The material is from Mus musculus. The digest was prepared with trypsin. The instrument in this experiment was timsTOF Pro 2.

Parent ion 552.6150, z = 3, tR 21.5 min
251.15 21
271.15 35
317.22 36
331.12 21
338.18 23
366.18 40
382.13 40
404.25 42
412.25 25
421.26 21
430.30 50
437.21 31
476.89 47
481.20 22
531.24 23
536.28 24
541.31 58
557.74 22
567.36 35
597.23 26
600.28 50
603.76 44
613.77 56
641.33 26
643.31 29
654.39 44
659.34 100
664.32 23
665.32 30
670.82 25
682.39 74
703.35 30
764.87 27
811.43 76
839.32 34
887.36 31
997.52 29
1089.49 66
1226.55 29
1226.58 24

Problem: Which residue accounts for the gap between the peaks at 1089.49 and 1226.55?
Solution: The separation is 137.06, consistent with histidine (H) at residue mass 137.06.

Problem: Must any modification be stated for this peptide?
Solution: No modification to report.

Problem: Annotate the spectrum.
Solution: [(317.22, "y3 +AVK"), (430.30, "y4 +L"), (567.36, "y5 +H"), (682.39, "y6 +D"), (811.43, "y7 +E"), (997.52, "y8 +W"), (1226.58, "y10 +ND"), (664.32, "y11++ +T"), (659.34, "b6"), (1089.49, "b9 +WED"), (1226.55, "b10 +H"), (613.77, "b10++"), (412.25, "b4-H2O"), (641.33, "b6-H2O"), (251.15, "internal-HL"), (331.12, "internal-TND"), (366.18, "internal-DHL"), (382.13, "internal-EDH"), (421.26, "internal-HLAV"), (437.21, "internal-DHLA")]

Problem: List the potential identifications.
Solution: KSLTNDWEDHLAVK
Confidence: very high